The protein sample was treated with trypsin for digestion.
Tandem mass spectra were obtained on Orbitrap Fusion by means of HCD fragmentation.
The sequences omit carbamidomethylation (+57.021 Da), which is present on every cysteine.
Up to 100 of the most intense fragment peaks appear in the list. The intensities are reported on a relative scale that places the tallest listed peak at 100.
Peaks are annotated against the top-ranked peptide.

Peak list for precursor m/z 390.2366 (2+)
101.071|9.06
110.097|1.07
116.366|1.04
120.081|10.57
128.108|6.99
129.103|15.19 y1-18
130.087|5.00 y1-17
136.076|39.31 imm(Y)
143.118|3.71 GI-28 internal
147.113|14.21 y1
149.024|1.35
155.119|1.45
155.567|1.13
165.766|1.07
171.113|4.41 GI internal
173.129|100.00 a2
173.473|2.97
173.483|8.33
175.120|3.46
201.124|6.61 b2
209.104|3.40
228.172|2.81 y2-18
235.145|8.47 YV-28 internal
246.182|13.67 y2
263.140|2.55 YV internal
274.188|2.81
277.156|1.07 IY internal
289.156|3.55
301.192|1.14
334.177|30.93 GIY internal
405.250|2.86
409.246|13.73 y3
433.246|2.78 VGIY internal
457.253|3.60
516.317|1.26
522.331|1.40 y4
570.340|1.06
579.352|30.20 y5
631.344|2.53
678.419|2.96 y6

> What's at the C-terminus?
Lysine, K.

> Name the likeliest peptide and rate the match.
TVGIYVK (prob. 99%)

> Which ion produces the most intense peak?
The peak at m/z 173.129 is the ion a2, which here means the first 2 residues (TV), charge 1+, minus CO.

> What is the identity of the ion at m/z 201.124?
Ion b2 is the peak at m/z 201.124: the first 2 residues (TV), charge 1+.

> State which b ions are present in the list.
b2.

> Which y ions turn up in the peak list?
y1, y2, y3, y4, y5 and y6.